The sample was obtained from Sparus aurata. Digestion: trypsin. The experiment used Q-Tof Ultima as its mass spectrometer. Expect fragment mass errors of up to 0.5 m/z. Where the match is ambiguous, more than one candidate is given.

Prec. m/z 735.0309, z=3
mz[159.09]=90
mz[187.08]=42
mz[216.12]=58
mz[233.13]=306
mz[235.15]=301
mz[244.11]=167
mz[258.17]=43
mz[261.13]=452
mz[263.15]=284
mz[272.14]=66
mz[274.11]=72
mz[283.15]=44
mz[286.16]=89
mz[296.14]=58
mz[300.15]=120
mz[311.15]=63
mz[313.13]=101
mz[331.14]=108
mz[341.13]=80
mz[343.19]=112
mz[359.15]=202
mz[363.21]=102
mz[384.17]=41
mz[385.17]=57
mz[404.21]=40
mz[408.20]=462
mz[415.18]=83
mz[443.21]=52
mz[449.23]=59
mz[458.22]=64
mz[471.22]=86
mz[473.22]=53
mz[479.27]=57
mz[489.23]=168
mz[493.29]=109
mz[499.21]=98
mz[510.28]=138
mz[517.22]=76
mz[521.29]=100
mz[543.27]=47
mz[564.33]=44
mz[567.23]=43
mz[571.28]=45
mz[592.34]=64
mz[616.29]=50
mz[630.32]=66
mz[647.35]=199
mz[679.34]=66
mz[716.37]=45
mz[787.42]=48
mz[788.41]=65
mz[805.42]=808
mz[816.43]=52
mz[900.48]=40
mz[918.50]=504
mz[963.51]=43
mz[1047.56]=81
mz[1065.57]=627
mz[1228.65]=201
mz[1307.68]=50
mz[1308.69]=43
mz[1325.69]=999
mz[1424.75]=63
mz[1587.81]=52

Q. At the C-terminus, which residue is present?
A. R = arginine.

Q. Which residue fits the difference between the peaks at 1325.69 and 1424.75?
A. Taking the difference yields 99.06, in agreement with valine (V), residue mass 99.07.

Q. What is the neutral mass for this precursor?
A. Applying (m/z − 1.00728) × 3 yields 2202.071 Da.

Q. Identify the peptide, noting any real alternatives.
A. SADGWVYVPYFIASHFTSR
ID confidence: 0.99

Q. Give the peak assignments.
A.
244.11  y2-H2O+
274.11  b3+
313.13  b4-H2O+
331.14  b4+
363.21  y3+
479.27  b9-H2O++
489.23  a5+
493.29  y4-NH3+
499.21  b5-H2O+
510.28  y4+
517.22  b5+
616.29  b6+
630.32  y5-NH3+
647.35  y5+
716.37  y6-H2O+
787.42  y7-H2O+
788.41  y7-NH3+
805.42  y7+
900.48  y8-H2O+
918.50  y8+
1047.56  y9-H2O+
1065.57  y9+
1228.65  y10+
1307.68  y11-H2O+
1325.69  y11+
1424.75  y12+
1587.81  y13+